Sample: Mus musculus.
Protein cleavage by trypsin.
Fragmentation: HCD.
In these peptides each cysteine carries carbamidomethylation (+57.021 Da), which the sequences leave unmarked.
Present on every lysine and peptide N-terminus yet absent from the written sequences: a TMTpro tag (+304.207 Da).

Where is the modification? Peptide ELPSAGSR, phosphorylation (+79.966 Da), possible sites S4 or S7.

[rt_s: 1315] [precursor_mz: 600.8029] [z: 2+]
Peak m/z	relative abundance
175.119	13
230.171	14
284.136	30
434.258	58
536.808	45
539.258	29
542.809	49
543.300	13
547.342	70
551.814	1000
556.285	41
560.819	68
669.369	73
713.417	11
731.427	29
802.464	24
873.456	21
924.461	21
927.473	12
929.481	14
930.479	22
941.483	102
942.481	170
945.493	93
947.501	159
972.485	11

It is S7, and not S4, that fits b4 at 731.427 and b5 at 802.464. S7 is the modified position, so the peptide reads ELPSAGS(ph)R.

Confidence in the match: very high
Fragment matches: 175.119 is y1 | 434.258 is b1 | 547.342 is b2 | 551.814 is precursor-H3PO4^2 | 556.285 is y6-H3PO4 | 669.369 is y7-H3PO4 | 713.417 is b4-H2O | 731.427 is b4 | 802.464 is b5